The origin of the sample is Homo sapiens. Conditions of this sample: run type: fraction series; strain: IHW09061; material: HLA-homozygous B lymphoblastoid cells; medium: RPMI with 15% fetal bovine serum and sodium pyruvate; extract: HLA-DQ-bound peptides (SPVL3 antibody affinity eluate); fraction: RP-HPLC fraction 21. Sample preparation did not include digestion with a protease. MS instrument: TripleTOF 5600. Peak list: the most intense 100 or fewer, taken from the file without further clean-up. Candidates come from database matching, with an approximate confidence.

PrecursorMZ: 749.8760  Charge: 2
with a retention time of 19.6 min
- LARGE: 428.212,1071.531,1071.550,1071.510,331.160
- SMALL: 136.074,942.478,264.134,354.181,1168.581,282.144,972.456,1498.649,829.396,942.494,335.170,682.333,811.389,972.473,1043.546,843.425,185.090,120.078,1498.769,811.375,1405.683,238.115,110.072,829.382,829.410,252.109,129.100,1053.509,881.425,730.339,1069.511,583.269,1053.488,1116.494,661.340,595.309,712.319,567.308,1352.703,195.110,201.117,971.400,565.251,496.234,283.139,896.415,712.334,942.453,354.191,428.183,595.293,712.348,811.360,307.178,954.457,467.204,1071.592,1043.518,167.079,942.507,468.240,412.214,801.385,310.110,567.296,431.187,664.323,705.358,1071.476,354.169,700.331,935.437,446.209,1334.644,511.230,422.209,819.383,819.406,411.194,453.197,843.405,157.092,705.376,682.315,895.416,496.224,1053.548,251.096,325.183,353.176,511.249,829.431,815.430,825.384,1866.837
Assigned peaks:
| m/z | ion |
|---|---|
| 110.072 | immonium H |
| 120.078 | immonium F |
| 264.134 | int(PPS-H2O) |
| 282.144 | int(PPS) |
| 331.160 | y4 |
| 353.176 | int(PPSA) |
| 428.212 | y5 |
| 496.224 | int(PFNH) |
| 567.296 | a5 |
| 583.269 | int(PFNHS) |
| 595.293 | b5 |
| 664.323 | b6-H2O |
| 682.333 | b6 |
| 700.331 | y13++ |
| 712.348 | b13++ |
| 811.389 | b7-H2O |
| 829.396 | b7 |
| 942.478 | b8 |
| 1043.518 | a9 |
| 1053.509 | b9-H2O |
| 1071.531 | b9 |
| 1168.581 | b10 |
| 1334.644 | b12-H2O |
| 1405.683 | b13-H2O |
Assignment: VPFNHSFIEPPSAG, probability 0.99
Mods: none | Explained intensity: 42% | Backbone bonds with an ion: 8 of 13 | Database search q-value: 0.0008 | Protein match: Scavenger receptor class F member 1 (SCARF1, Q14162) | Taxon: Homo sapiens | Neutral mass: 1497.737 Da | Stretches of unproven order: P2-H5, P11-A13